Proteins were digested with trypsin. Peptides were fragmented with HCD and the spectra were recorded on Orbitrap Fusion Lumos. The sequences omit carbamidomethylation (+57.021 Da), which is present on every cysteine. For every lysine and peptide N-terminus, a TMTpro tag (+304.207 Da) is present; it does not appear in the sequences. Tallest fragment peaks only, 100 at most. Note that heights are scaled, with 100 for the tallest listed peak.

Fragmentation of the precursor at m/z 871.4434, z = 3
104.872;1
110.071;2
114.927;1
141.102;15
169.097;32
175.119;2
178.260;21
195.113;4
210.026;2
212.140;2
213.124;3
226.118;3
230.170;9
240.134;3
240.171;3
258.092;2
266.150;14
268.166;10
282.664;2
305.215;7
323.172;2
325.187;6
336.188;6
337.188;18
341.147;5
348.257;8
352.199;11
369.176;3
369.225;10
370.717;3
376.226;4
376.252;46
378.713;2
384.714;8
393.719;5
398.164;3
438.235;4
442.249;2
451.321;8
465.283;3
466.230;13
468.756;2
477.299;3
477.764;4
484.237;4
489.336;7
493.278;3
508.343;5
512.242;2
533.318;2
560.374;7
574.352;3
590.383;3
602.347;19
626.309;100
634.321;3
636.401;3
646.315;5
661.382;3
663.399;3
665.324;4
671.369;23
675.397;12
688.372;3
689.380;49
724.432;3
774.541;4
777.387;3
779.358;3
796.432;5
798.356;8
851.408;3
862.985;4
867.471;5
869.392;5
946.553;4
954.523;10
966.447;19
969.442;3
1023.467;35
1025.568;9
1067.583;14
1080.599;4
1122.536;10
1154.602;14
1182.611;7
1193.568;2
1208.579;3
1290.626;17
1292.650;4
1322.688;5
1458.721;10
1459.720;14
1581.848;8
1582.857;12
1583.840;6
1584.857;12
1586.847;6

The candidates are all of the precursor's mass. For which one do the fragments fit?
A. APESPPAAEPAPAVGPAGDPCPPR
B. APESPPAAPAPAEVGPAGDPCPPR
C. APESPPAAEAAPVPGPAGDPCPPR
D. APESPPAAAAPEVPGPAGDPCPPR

Best fit: A

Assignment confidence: 0.99
Labelled peaks: 141.102 -> int PA-CO; 169.097 -> int PA; 175.119 -> y1; 195.113 -> int PP; 226.118 -> int GPA; 240.134 -> int PAA; 258.092 -> int PC; 266.150 -> int PPA; 268.166 -> int PAV; 305.215 -> intact tag; 325.187 -> int PAVG; 337.188 -> int PPAA; 341.147 -> int PAGD; 348.257 -> a1; 352.199 -> y3-NH3; 369.176 -> int PAAE; 369.225 -> y3; 376.252 -> b1; 466.230 -> int PPAAE; 493.278 -> int PAPAVG; 512.242 -> y10++; 574.352 -> a3; 602.347 -> b3; 626.309 -> y5; 661.382 -> a4; 671.369 -> b4-H2O; 689.380 -> b4; 798.356 -> y7; 869.392 -> y8; 954.523 -> b7; 966.447 -> y9; 1023.467 -> y10; 1025.568 -> b8; 1122.536 -> y11; 1154.602 -> b9; 1193.568 -> y12; 1290.626 -> y13; 1322.688 -> b11; 1458.721 -> y15; 1459.720 -> y15 iso1